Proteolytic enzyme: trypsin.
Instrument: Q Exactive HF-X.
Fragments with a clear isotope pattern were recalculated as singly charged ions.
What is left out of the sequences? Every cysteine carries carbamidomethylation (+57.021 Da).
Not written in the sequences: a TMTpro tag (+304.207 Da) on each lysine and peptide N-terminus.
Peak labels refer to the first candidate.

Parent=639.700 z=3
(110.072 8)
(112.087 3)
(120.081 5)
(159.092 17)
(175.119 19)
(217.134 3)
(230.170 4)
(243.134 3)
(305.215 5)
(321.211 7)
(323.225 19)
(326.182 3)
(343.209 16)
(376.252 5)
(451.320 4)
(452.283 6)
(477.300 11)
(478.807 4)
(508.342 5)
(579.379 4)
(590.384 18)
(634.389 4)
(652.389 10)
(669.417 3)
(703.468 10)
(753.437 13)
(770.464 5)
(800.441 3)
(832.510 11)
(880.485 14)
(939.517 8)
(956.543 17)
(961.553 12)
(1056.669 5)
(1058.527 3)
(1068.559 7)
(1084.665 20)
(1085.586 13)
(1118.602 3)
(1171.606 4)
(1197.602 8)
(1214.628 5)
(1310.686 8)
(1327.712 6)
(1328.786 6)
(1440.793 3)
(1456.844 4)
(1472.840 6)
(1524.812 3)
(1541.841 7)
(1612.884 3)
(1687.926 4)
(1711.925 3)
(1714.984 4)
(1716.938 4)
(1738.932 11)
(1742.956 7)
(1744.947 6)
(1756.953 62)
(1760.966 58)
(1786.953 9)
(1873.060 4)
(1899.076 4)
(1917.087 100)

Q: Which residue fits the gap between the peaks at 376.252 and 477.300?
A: It works out to 101.048, which fits threonine (T) (residue mass 101.048).

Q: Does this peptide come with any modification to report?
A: No, there is none to report.

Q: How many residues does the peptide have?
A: It contains 14 residues.

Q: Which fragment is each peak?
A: 112.087 imm R-NH3, 159.092 imm W, 175.119 y_1, 305.215 tag ion, 326.182 y_3-NH3, 343.209 y_3, 376.252 b_1, 477.300 b_2, 590.384 b_3, 652.389 y_6-NH3, 669.417 y_6, 703.468 b_4, 753.437 y_7-NH3, 770.464 y_7, 832.510 b_5, 939.517 y_8-NH3, 956.543 y_8, 961.553 b_6, 1068.559 y_9-NH3, 1085.586 y_9, 1197.602 y_10-NH3, 1214.628 y_10, 1310.686 y_11-NH3, 1327.712 y_11, 1440.793 y_12, 1524.812 y_13-NH3, 1541.841 y_13, 1917.087 p

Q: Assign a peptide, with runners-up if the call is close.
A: ATILEEWTGLRPAR
P(correct): 99%
Runners-up: -

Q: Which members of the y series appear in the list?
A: y1, y3, y6, y7, y8, y9, y10, y11, y12 and y13.